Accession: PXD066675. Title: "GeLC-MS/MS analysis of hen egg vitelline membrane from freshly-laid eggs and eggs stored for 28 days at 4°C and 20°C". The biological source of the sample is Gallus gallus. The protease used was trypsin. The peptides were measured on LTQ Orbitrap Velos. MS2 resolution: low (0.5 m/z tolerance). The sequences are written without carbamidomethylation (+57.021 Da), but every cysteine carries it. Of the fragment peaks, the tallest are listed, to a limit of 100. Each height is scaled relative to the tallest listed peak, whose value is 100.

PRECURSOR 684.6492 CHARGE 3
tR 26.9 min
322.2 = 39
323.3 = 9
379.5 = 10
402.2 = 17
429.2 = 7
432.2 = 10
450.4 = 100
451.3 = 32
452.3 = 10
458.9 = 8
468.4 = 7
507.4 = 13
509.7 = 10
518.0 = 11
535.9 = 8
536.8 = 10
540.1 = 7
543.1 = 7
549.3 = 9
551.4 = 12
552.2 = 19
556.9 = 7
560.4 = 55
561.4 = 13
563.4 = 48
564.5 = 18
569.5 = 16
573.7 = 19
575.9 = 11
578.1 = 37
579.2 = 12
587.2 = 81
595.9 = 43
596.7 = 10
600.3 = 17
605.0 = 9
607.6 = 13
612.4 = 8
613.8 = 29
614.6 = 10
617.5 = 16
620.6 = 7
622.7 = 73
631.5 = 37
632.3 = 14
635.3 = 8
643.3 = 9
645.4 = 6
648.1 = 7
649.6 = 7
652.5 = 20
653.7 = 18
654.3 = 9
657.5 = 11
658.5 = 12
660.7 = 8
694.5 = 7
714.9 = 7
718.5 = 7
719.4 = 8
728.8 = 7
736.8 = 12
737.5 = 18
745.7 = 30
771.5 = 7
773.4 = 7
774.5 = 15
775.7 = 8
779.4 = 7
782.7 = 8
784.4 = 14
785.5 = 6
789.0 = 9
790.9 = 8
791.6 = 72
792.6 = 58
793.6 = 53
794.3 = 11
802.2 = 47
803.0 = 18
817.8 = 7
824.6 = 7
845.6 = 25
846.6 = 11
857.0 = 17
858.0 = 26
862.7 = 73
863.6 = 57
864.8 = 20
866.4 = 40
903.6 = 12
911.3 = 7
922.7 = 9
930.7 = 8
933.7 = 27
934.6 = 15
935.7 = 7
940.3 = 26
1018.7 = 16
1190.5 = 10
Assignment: no peptide assigned